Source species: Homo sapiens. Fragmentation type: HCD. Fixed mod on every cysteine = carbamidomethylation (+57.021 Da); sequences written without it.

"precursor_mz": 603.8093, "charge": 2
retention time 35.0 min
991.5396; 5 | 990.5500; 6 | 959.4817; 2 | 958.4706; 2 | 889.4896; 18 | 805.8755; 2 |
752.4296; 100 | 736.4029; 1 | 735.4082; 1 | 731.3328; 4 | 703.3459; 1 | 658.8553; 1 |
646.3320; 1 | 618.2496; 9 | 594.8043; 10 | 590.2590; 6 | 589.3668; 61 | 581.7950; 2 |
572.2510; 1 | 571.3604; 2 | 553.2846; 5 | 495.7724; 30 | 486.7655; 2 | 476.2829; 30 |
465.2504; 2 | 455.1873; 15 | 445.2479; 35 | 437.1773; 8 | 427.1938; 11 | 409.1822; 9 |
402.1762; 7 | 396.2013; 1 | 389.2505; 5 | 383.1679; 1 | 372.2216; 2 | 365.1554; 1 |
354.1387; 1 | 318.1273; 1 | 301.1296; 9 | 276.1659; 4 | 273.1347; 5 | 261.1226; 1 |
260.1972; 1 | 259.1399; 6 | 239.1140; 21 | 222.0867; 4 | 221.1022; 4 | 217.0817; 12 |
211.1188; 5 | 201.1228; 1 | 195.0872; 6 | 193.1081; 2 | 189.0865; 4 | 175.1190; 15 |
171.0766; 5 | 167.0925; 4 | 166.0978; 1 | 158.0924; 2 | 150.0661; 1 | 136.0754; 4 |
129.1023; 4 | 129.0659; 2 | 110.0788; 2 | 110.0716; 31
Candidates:
1) TDTHYLSLTR | 99%
Mods: none
Molecular formula: C52H83N15O18
Precursor mass error: -0.0 ppm
From protein: Beta-1,3-galactosyl-O-glycosyl-glycoprotein beta-1,6-N-acetylglucosaminyltransferase 3 (GCNT3, O95395)
Order taken from the database: none
Fragment annotation:
991.5396; 5 <?> | 990.5500; 6 <?> | 959.4817; 2 <?> | 958.4706; 2 <?> | 889.4896; 18 <y7> | 805.8755; 2 <?> |
752.4296; 100 <y6> | 736.4029; 1 <?> | 735.4082; 1 <y6-NH3> | 731.3328; 4 <b6> | 703.3459; 1 <?> | 658.8553; 1 <?> |
646.3320; 1 <?> | 618.2496; 9 <b5> | 594.8043; 10 <p-H2O++> | 590.2590; 6 <a5> | 589.3668; 61 <y5> | 581.7950; 2 <?> |
572.2510; 1 <?> | 571.3604; 2 <y5-H2O> | 553.2846; 5 <y9++> | 495.7724; 30 <y8++> | 486.7655; 2 <y8-H2O++> | 476.2829; 30 <y4> |
465.2504; 2 <?> | 455.1873; 15 <b4> | 445.2479; 35 <y7++> | 437.1773; 8 <b4-H2O> | 427.1938; 11 <a4> | 409.1822; 9 <?> |
402.1762; 7 <int THY> | 396.2013; 1 <?> | 389.2505; 5 <y3> | 383.1679; 1 <?> | 372.2216; 2 <y3-NH3> | 365.1554; 1 <?> |
354.1387; 1 <int DTH> | 318.1273; 1 <b3> | 301.1296; 9 <int HY> | 276.1659; 4 <y2> | 273.1347; 5 <int HY-CO> | 261.1226; 1 <?> |
260.1972; 1 <?> | 259.1399; 6 <y2-NH3> | 239.1140; 21 <int TH> | 222.0867; 4 <?> | 221.1022; 4 <int TH-H2O> | 217.0817; 12 <b2> |
211.1188; 5 <int TH-CO> | 201.1228; 1 <int LS> | 195.0872; 6 <?> | 193.1081; 2 <?> | 189.0865; 4 <a2> | 175.1190; 15 <y1> |
171.0766; 5 <?> | 167.0925; 4 <?> | 166.0978; 1 <?> | 158.0924; 2 <y1-NH3> | 150.0661; 1 <?> | 136.0754; 4 <immonium Y> |
129.1023; 4 <?> | 129.0659; 2 <?> | 110.0788; 2 <?> | 110.0716; 31 <immonium H>